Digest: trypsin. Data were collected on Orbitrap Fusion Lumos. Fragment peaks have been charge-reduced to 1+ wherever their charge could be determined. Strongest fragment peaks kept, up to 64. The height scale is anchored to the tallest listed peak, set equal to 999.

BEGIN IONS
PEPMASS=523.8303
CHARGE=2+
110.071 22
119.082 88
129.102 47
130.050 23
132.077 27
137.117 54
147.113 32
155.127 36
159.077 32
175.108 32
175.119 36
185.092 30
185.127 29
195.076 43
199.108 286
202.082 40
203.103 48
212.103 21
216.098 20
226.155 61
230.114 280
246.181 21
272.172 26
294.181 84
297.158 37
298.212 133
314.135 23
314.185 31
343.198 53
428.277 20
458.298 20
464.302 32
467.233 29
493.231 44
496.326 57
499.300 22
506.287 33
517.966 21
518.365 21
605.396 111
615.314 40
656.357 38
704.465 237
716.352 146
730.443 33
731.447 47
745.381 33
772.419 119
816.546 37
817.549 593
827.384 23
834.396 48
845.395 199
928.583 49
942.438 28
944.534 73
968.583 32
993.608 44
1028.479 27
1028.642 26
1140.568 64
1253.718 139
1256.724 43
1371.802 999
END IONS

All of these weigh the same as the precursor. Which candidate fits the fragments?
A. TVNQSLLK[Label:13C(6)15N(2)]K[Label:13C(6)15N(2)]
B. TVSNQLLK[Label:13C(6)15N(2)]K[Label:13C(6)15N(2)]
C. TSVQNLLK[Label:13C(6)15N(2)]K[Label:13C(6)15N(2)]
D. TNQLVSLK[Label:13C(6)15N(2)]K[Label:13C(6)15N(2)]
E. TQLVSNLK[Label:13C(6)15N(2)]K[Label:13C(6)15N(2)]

Answer: E, TQLVSNLK[Label:13C(6)15N(2)]K[Label:13C(6)15N(2)]. The number of matched b and y ions is 1 for A, 1 for B, 1 for C, 3 for D and 7 for E.

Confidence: 99%
Identified fragments:
155.127,y1
518.365,y4
605.396,y5
704.465,y6
817.549,y7
230.114,b2
343.198,b3
137.117,y1-H2O
928.583,y8-NH3
464.302,y8-H2O^2+
212.103,b2-H2O